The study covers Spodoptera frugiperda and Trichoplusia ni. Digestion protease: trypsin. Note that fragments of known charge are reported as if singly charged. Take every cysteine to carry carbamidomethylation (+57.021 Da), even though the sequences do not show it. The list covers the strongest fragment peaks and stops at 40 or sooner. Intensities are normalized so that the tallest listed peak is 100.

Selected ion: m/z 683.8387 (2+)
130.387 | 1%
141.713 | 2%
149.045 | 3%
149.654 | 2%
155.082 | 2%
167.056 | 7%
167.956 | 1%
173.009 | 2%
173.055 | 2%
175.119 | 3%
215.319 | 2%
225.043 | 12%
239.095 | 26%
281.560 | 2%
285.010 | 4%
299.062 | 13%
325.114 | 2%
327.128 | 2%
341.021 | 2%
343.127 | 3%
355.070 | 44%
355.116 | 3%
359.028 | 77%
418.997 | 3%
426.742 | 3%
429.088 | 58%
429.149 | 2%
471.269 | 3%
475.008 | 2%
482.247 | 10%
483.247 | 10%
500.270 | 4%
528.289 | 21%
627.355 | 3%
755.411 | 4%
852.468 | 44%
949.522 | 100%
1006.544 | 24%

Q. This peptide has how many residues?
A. Its length is 16 residues.

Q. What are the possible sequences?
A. GDSTGPPAGVGPGAAR (0.99)

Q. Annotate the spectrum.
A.
155.082 GP internal
173.055 b2
175.119 y1
343.127 b4-H2O
426.742 y10²⁺
471.269 y5
528.289 y6
627.355 y7
755.411 y9
852.468 y10
949.522 y11
1006.544 y12